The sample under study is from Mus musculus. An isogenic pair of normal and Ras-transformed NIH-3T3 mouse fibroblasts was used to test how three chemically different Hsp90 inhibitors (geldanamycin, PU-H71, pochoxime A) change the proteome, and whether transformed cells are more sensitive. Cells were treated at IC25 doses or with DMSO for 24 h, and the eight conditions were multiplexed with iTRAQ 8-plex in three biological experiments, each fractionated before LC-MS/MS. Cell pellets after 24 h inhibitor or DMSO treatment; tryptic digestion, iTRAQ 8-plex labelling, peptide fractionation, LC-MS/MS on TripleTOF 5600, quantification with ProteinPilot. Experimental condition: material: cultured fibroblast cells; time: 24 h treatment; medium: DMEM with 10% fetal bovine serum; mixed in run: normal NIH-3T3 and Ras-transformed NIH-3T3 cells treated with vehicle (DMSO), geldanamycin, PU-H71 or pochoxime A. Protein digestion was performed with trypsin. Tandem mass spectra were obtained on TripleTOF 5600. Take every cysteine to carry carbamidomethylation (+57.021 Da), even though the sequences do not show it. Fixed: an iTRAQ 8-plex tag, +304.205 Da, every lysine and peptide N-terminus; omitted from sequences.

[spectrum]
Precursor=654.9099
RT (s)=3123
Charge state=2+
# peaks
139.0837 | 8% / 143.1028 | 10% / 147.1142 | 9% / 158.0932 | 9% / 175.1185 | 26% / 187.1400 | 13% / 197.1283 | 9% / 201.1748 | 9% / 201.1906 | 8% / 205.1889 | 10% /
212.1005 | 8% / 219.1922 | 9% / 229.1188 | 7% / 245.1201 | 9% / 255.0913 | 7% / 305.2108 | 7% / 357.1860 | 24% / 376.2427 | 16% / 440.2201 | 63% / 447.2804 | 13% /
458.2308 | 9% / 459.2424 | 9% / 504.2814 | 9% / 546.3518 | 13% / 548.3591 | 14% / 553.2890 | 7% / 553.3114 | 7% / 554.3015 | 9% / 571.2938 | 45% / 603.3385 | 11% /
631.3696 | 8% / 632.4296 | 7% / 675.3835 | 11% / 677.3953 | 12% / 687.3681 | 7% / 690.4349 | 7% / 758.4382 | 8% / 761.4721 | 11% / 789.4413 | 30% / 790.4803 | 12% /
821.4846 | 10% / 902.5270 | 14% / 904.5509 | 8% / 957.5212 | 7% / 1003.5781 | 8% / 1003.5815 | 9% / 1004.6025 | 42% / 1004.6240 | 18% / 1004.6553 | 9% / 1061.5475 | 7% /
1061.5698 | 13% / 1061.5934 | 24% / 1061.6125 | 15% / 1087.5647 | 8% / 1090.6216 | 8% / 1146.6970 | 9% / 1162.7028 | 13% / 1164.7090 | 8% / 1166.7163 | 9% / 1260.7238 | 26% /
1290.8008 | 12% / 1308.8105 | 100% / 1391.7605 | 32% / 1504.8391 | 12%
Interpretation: TLIEFLLR 0.90
Molecular formula: C55[13C]7H105N14[15N]O15
Calculated mass: 1307.8120 Da
Error: -5.1 ppm
Bonds covered: 4 of 7
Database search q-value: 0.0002
Protein match: Cytosol aminopeptidase (Lap3, Q9CPY7)
Protein positions: 506-513
Taxon: Mus musculus
Stretches of unproven order: T1-L2, F5-L7
Assigned peaks:
1308.8105	precursor
175.1185	y1
548.3591	y4
677.3953	y5
790.4803	y6
761.4721	b4
158.0932	y1-NH3
632.4296	b3
305.2108	intact tag